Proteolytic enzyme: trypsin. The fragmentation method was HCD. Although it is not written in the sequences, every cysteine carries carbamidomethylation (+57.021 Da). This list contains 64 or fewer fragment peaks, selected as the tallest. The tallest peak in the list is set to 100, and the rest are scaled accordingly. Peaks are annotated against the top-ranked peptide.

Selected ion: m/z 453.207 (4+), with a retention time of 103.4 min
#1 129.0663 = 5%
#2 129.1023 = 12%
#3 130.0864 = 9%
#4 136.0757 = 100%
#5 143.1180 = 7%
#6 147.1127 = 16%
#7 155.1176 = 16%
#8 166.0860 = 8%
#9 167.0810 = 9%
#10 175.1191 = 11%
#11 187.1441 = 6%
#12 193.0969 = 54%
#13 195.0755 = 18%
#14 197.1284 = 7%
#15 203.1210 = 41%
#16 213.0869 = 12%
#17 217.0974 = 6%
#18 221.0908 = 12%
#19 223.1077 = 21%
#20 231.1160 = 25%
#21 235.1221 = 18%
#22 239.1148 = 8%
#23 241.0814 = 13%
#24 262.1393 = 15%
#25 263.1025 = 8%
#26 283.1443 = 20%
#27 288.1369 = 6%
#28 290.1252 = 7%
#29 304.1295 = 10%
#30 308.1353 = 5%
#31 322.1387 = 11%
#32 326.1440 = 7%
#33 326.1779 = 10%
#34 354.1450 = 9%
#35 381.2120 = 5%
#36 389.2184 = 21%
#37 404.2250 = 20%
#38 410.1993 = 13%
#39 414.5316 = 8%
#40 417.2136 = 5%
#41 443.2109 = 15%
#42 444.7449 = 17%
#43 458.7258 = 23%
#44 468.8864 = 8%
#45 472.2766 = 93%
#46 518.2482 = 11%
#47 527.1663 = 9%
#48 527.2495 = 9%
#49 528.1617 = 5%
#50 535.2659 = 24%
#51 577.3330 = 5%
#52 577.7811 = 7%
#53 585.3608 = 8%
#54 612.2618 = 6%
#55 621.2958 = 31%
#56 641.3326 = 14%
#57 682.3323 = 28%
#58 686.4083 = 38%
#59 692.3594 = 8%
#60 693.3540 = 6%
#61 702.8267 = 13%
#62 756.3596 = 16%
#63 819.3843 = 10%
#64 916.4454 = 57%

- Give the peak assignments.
  175.12 [y1], 404.23 [y3], 535.27 [y4], 682.33 [y5], 819.38 [y6], 410.20 [y6^2], 916.45 [y7], 458.73 [y7^2], 577.78 [y9^2], 621.30 [y10^2], 414.53 [y10^3], 702.83 [y11^2], 468.89 [y11^3], 241.08 [b2-18], 308.14 [internal-STH-18], 326.14 [internal-STH], 136.08 [imm. Y]

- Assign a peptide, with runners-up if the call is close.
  {"EEFYSTHPHFMTQR": "99%"}